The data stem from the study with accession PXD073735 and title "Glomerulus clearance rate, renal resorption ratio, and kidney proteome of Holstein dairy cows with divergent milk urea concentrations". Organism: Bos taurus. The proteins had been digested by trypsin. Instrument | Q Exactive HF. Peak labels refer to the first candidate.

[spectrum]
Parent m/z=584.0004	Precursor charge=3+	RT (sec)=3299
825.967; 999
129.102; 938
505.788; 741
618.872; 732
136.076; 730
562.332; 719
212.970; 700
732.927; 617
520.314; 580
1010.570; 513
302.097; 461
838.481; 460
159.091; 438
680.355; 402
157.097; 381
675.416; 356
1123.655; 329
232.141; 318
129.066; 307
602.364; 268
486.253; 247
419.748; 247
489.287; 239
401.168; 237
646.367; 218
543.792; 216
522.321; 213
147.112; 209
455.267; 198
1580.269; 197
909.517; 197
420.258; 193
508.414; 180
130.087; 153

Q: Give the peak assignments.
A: y2+ +GR (232.141), y4+ +KE (489.287), y5+ +L (602.364), y7+ +HV (838.481), y7++ (419.748), y8+ +A (909.517), y8++ (455.267), y9+ +T (1010.570), y9++ (505.788), y10+ +I (1123.655), y10++ (562.332), y11++ +L (618.872), y12++ +I (675.416), y13++ +D (732.927), y15++ +GE (825.967), b2+ +VG (157.097), b4+ +ED (401.168), a2+ (129.102), GED internal (302.097)

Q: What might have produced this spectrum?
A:
1. VGEDILITAHVLKEGR | 99%

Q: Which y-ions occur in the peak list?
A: y2, y4, y5, y7, y8, y9, y10, y11, y12, y13 and y15.

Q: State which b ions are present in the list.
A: b2 and b4.